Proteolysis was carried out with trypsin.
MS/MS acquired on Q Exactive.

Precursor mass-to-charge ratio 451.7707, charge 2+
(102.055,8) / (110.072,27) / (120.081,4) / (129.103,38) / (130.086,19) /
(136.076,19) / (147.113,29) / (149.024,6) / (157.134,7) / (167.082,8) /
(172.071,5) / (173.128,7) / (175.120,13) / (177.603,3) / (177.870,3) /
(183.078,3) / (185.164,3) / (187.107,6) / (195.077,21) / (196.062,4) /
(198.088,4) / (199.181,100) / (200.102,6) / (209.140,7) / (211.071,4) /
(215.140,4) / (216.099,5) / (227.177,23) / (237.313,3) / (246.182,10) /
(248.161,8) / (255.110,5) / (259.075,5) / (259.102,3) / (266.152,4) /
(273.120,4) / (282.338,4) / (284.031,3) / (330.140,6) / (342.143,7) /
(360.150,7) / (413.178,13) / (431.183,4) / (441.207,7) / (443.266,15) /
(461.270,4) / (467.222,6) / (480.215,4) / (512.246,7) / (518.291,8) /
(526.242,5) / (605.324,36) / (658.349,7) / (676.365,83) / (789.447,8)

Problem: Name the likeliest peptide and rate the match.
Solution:
* LLASGNTVK (very high, 99%)

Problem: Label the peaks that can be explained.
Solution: 129.103 is y1-H2O; 130.086 is y1-NH3; 147.113 is y1; 172.071 is internal GN; 198.088 is internal NT-H2O; 199.181 is a2; 216.099 is internal NT; 227.177 is b2; 246.182 is y2; 255.110 is internal GNT-H2O; 259.102 is internal SGN; 273.120 is internal GNT; 330.140 is internal ASGN; 360.150 is internal SGNT; 443.266 is y4-H2O; 461.270 is y4; 518.291 is y5; 605.324 is y6; 658.349 is y7-H2O; 676.365 is y7; 789.447 is y8

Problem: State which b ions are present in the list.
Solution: b2.

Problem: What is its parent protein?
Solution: NAD-dependent epimerase/dehydratase family protein (gne, A0A0B7GSC4, Treponema phagedenis), residues 20 to 28.